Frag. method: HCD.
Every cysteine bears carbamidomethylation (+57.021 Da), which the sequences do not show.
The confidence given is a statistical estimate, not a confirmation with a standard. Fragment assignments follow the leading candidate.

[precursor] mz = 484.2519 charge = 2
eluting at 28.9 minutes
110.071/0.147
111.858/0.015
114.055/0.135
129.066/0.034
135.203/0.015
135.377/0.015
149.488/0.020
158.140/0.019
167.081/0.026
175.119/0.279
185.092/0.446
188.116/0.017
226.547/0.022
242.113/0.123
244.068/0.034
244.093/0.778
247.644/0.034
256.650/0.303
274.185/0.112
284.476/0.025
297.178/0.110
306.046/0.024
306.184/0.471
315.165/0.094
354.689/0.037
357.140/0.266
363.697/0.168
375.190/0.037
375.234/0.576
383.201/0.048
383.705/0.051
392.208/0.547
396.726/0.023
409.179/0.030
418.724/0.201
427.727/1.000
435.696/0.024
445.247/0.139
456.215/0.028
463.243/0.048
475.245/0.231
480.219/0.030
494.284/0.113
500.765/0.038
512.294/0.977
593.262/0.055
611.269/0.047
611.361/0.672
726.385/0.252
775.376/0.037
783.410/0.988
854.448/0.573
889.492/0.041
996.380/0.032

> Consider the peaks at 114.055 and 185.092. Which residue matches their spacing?
The spacing comes out at 71.037. That corresponds to alanine (A), residue mass 71.037.

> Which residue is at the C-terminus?
R = arginine.

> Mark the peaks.
175.119 y1
274.185 y2
375.234 y3
512.294 y4
256.650 y4^2+
611.361 y5
306.184 y5^2+
726.385 y6
363.697 y6^2+
783.410 y7
392.208 y7^2+
854.448 y8
427.727 y8^2+
114.055 b1
185.092 b2
242.113 b3
357.140 b4
593.262 b6
494.284 y4-18
247.644 y4-18^2+
297.178 y5-18^2+
354.689 y6-18^2+
383.201 y7-18^2+
418.724 y8-18^2+
167.081 b2-18
775.376 b8-18
475.245 precursor-18^2+
129.066 int AG
244.093 int AGD
409.179 int GDVH
110.071 imm(H)

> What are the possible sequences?
(ac)-AAGDVHTVR
Certainty: 0.99

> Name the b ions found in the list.
b1, b2, b3, b4 and b6.

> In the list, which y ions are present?
y1, y2, y3, y4, y5, y6, y7 and y8.